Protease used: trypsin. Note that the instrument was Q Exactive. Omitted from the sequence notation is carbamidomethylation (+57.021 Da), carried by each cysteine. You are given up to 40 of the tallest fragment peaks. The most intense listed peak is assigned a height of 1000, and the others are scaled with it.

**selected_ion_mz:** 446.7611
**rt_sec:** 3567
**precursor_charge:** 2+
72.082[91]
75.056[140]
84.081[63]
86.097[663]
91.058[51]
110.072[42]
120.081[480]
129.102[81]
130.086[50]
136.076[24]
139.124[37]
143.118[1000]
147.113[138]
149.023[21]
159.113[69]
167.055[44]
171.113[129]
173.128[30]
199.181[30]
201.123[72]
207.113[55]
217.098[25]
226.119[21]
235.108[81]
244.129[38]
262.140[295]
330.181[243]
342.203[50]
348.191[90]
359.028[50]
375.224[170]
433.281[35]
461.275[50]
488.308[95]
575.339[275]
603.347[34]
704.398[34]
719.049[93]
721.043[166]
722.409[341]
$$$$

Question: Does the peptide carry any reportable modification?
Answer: No.

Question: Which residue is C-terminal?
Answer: Lysine, written K.

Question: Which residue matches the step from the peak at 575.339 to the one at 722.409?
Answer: Observed difference: 147.070. Matching residue: phenylalanine (F). Residue mass: 147.068.

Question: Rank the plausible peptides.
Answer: GIFSLIDK (confidence 99%)

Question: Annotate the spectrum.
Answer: K-NH3 immonium = 84.08; L/I immonium = 86.10; F immonium = 120.08; y1-H2O = 129.10; y1-NH3 = 130.09; a2 = 143.12; y1 = 147.11; b2 = 171.11; int SL-CO = 173.13; int SL = 201.12; int FS-CO = 207.11; int FS-H2O = 217.10; int FS = 235.11; y2-H2O = 244.13; y2 = 262.14; int IFS-H2O = 330.18; int LID = 342.20; int IFS = 348.19; y3 = 375.22; int IFSL = 461.28; y4 = 488.31; y5 = 575.34; y6-H2O = 704.40; y6 = 722.41

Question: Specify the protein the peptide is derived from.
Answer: HD domain-containing protein (FUT82_15730, A0A0B7H226, Treponema phagedenis), residues 279 to 286.

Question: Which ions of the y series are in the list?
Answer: y1, y2, y3, y4, y5 and y6.

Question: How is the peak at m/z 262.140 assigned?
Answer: It is y2 at m/z 262.140: the last 2 residues (DK), charge 1+.

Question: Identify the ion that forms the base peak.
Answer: The annotation at m/z 143.118 is a2, which stands for the first 2 residues (GI), charge 1+, minus CO.